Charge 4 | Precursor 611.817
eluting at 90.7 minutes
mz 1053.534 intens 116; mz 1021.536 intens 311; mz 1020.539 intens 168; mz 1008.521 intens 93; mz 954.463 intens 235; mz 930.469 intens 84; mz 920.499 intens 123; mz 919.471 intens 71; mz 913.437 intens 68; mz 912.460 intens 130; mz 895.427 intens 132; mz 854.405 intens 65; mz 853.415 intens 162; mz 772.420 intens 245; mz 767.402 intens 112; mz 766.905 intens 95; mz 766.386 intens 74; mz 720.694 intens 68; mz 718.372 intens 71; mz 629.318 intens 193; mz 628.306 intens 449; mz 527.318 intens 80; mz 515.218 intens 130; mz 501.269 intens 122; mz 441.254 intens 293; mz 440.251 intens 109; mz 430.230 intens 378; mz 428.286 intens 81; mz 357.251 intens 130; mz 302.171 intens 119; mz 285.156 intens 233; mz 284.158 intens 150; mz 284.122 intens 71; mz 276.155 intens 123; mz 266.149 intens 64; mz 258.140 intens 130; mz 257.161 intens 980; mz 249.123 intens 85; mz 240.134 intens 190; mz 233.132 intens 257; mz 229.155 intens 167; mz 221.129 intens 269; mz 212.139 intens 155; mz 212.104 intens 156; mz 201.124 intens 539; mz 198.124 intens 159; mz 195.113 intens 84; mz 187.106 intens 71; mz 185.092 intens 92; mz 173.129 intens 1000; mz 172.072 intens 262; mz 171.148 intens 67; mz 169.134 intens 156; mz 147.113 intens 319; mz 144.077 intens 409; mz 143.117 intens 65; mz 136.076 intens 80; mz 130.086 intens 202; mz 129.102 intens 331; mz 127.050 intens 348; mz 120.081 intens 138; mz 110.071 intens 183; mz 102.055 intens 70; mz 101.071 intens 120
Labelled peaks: {"147.113": "y1 +K", "276.155": "y2 +E", "430.230": "y4 +PG", "501.269": "y5 +A", "629.318": "y6 +Q", "766.386": "y7 +H", "853.415": "y8 +S", "954.463": "y9 +T", "1053.534": "y10 +V", "766.905": "y15²⁺", "172.072": "b1 +(+57.02)-N", "285.156": "b2 +I", "912.460": "b7", "129.102": "y1-H2O", "130.086": "y1-NH3", "895.427": "b7-NH3", "144.077": "a1", "257.161": "a2", "266.149": "int PSV-H2O", "284.122": "int PGE", "284.158": "int PSV", "515.218": "int DRQD", "101.071": "Q immonium", "102.055": "E immonium", "110.071": "H immonium", "767.402": "y15²⁺ isotope"}
Best match: (+57.02)-NILDRQDPPSVVVTSHQAPGEK
Reliability: 90%
Not ruled out: n/a
Mods: carbamidomethylation on the N-terminus
Molecular formula: C104H170N32O36
Bond coverage: 12 of 21
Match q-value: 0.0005
Protein match: Zinc-alpha-2-glycoprotein (AZGP1, P25311)
Residues: 199-220
Protein's organism: Homo sapiens
Neutral mass: 2443.239 Da
Order not shown by the fragments: L3-D7, P8-V12, P19-G20

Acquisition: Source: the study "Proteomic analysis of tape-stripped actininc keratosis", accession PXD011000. Sample: Homo sapiens. The study evaluates tape stripping of the stratum corneum as a non-invasive way to profile the skin proteome in actinic keratosis. Tape strips from lesional and normal skin of five patients were analysed by label-free LC-MS/MS, each in two technical replicate injections. Sample details: material: skin stratum corneum (tape strip); clinical group: actinic keratosis lesion. Proteins were cut into peptides with trypsin. For these measurements the instrument was Q Exactive and fragmentation was done by HCD.